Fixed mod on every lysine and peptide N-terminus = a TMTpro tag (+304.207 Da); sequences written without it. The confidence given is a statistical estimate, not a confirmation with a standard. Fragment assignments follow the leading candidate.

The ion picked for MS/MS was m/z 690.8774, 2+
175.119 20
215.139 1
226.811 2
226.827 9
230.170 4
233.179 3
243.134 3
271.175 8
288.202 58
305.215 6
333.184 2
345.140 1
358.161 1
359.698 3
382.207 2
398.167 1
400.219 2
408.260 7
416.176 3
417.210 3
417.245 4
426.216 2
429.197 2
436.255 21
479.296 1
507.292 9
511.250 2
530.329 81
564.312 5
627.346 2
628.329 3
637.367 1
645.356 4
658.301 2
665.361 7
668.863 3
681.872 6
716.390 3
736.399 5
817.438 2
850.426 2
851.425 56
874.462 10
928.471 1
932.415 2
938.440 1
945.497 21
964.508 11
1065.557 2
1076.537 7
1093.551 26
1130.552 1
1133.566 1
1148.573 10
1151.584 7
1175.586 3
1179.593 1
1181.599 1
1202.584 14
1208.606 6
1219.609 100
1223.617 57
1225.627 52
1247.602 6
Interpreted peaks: 175.119 = y1+ | 288.202 = y2+ | 417.245 = y3+ | 530.329 = y4+ | 645.356 = y5+ | 716.390 = y6+ | 817.438 = y7+ | 874.462 = y8+ | 945.497 = y9+ | 436.255 = b1+ | 507.292 = b2+ | 564.312 = b3+ | 665.361 = b4+ | 736.399 = b5+ | 851.425 = b6+ | 964.508 = b7+ | 1093.551 = b8+ | 271.175 = y2-NH3+ | 400.219 = y3-NH3+ | 627.346 = y5-H2O+ | 628.329 = y5-NH3+ | 928.471 = y9-NH3+ | 408.260 = a1+ | 479.296 = a2+ | 637.367 = a4+ | 1065.557 = a8+ | 681.872 = precursor-H2O++ | 215.139 = int. IE-CO | 243.134 = int. IE | 345.140 = int. GTAD | 358.161 = int. DIE | 429.197 = int. ADIE | 305.215 = tag ion
Peptide candidates:
* MAGTADIEIR | almost certain, 99%
Mods: only the fixed ones
Monoisotopic mass: 1379.7403 Da
Cleavages seen: 9 of 9
Order not fixed by the main ion series: none

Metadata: Digested with trypsin. The mass spectrometer used for acquisition was Orbitrap Fusion Lumos.